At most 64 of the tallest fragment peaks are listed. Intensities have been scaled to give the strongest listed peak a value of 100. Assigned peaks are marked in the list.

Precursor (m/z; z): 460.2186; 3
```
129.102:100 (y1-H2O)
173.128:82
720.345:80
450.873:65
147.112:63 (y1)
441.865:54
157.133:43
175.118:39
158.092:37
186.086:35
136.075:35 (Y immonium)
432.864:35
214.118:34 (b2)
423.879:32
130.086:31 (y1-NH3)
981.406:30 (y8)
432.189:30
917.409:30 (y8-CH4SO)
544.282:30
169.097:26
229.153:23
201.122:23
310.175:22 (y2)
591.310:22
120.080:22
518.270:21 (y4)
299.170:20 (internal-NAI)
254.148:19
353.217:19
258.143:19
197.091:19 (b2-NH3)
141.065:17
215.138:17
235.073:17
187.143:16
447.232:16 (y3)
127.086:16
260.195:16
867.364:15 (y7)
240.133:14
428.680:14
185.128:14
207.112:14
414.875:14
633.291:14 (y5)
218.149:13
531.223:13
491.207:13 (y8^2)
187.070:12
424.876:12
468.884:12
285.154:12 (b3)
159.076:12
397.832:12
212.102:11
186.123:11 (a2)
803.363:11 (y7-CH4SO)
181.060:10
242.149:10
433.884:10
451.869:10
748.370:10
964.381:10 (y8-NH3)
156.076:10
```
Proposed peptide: VNAINM(+15.99)SDAHYK
How sure: high, 99%
Also possible: none close
Theoretical neutral mass: 1377.6347 Da | Precursor mass error: -0.5 ppm | Precursor neutral mass: 1377.634 Da | Stretches of unproven order: V1-N2, M6-S7

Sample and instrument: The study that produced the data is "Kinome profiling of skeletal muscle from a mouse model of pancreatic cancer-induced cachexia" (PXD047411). The biological source of the sample is Mus musculus. Sample details: strain: C57BL/6J; material: quadriceps muscle; extract: multiplexed kinase inhibitor bead enrichment. Digestion protease: trypsin. Instrument = Q Exactive HF; fragmentation = HCD.